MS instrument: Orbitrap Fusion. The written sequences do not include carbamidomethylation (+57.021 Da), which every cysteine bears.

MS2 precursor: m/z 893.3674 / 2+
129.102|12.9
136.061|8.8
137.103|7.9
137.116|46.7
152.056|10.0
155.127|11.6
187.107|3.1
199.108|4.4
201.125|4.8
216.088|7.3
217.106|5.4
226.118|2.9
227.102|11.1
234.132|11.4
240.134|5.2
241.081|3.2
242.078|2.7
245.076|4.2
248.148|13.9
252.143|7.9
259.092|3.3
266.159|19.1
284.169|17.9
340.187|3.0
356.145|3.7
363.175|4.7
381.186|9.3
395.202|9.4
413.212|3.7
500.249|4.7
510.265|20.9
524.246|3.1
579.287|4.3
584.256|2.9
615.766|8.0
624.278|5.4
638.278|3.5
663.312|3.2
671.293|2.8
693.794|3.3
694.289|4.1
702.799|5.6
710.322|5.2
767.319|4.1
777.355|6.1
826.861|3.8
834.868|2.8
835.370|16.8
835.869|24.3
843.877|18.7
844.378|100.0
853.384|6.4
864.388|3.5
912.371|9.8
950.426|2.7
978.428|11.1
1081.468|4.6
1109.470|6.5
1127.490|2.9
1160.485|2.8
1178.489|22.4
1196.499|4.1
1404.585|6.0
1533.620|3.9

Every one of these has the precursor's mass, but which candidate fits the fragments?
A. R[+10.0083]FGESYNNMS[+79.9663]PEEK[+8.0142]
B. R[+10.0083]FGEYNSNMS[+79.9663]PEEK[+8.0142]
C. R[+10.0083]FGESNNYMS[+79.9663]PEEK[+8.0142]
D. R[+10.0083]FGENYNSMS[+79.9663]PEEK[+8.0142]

Answer: B, R[+10.0083]FGEYNSNMS[+79.9663]PEEK[+8.0142].

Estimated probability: 99%
Interpreted peaks: {"y1-H2O+": 137.116, "y1+": 155.127, "int PE-CO": 199.108, "int PE": 227.102, "int EE-H2O": 241.081, "int EE": 259.092, "y2-H2O+": 266.159, "y2+": 284.169, "int PEE": 356.145, "y3-H2O+": 395.202, "y3+": 413.212, "b4+": 500.249, "y4+": 510.265, "y5-H3PO4+": 579.287, "b11-H3PO4++": 638.278, "b5+": 663.312, "b12-H3PO4++": 702.799, "y6-H3PO4+": 710.322, "b13-H3PO4++": 767.319, "b6+": 777.355, "precursor-H3PO4++": 844.378, "b7+": 864.388, "a8+": 950.426, "b8+": 978.428, "a9+": 1081.468, "b9+": 1109.470, "b10-H3PO4+": 1178.489, "b12-H3PO4+": 1404.585, "b13-H3PO4+": 1533.620}